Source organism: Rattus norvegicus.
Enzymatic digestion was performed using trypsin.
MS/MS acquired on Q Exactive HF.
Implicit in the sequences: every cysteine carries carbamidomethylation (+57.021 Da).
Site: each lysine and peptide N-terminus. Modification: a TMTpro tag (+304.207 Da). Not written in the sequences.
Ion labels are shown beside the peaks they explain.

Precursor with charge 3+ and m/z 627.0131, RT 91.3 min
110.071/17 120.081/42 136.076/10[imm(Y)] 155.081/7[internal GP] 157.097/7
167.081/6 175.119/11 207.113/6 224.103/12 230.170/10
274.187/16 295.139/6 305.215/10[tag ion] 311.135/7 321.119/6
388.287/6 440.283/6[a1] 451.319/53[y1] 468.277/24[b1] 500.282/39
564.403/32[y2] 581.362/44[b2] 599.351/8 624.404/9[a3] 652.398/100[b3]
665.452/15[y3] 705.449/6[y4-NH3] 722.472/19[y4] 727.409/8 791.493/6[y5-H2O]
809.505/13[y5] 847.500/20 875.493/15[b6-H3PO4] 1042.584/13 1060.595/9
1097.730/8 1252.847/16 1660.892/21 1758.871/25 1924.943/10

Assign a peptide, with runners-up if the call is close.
{"YLAPS(ph)GPSGTLK": "98%"}

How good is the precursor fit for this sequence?
The m/z should be 627.0122 in theory, so the error is +1.4 ppm.

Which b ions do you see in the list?
b1, b2 and b3.

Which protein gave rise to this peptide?
Fascin (Fscn1, P85845), residues 230 to 241.

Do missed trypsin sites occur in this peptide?
No.